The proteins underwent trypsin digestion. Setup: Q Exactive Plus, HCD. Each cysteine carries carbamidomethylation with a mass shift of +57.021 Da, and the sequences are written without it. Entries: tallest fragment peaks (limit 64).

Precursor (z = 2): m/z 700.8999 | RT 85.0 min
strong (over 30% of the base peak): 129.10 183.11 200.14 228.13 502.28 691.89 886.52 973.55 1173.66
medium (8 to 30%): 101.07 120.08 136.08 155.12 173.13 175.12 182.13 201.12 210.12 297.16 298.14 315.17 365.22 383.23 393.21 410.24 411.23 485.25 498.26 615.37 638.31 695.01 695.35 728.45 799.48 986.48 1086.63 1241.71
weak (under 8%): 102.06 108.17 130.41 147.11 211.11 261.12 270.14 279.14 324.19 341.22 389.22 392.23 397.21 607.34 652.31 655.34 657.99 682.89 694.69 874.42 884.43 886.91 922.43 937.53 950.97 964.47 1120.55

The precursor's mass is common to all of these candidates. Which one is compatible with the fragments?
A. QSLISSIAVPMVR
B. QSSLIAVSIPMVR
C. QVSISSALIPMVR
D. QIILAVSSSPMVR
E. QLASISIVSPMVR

Best fit: C

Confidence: 99%
Assignments: 973.55 is y(9) | 1173.66 is y(11) | 200.14 is a(2) | 502.28 is y(4) | 691.89 is prec-H2O++ | 228.13 is b(2) | 886.52 is y(8) | 183.11 is SI-H2O internal | 297.16 is b(3)-H2O | 728.45 is y(6) | 799.48 is y(7) | 615.37 is y(5) | 1086.63 is y(10) | 315.17 is b(3) | 175.12 is y(1) | 210.12 is b(2)-H2O | 498.26 is b(5)-NH3 | 410.24 is b(4)-H2O | 173.13 is SI-CO internal | 485.25 is y(4)-NH3 | 101.07 is a(1) | 298.14 is b(3)-NH3 | 411.23 is b(4)-NH3 | 201.12 is SI internal | 211.11 is b(2)-NH3 | 655.34 is b(7)-H2O